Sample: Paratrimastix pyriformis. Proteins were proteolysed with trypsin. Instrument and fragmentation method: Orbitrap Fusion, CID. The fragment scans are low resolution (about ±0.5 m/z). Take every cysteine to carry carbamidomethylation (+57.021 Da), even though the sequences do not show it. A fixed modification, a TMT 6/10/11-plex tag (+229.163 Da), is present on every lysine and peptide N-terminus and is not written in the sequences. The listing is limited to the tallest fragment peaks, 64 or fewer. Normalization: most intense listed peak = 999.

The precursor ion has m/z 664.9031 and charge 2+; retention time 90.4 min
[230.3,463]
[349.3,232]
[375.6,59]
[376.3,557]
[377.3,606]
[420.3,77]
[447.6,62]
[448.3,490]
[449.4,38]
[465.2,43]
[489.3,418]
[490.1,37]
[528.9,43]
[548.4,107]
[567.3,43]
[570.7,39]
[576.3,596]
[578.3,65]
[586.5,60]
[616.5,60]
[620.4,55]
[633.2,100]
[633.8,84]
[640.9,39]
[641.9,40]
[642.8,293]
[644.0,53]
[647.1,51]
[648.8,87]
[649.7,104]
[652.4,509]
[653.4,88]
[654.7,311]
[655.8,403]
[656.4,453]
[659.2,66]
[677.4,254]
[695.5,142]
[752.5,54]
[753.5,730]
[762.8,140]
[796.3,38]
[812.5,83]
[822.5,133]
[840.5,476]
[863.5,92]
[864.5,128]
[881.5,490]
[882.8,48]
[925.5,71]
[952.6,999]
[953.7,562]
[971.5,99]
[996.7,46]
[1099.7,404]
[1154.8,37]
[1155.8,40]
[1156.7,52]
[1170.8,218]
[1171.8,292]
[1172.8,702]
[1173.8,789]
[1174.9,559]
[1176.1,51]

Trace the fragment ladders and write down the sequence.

With a charge of 2+, the precursor at m/z 664.9031 amounts to 1327.792 Da as a neutral molecule.

Reading the y ions from the C-terminus, with water plus a proton (19.018) as the start:
y1 376.3: +357.3 = K(+229.16)
y2 489.3: +113.0 = L/I
y3 652.4: +163.1 = Y
y4 753.5: +101.1 = T
y5 881.5: +128.0 = Q
y6 952.6: +71.1 = A
Taking the last y ion from MH+ leaves 376.2 = F with the terminal +229.16

From a start of one proton (1.007), the b ions read from the N-terminal end:
b1 377.3: +376.3 = F with the terminal +229.16
b2 448.3: +71.0 = A
b3 576.3: +128.0 = Q
b4 677.4: +101.1 = T
b5 840.5: +163.1 = Y
Spacing between the final b ion and MH+ minus water: 470.3 = a gap that may be K(+229.16) + L/I (this step gives no order)

FAQTYLK, calculated mass 1327.791 Da, is the peptide that was matched. The ladders do not distinguish L from I.

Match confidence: 0.99
Ion assignments: 376.3 y1 | 489.3 y2 | 652.4 y3 | 753.5 y4 | 881.5 y5 | 952.6 y6 | 377.3 b1 | 448.3 b2 | 576.3 b3 | 677.4 b4 | 840.5 b5 | 863.5 y5-H2O | 864.5 y5-NH3 | 822.5 b5-H2O | 349.3 a1 | 420.3 a2 | 548.4 a3 | 812.5 a5 | 925.5 a6 | 656.4 p-H2O++ | 449.4 b2 isotope | 653.4 y3 isotope | 953.7 y6 isotope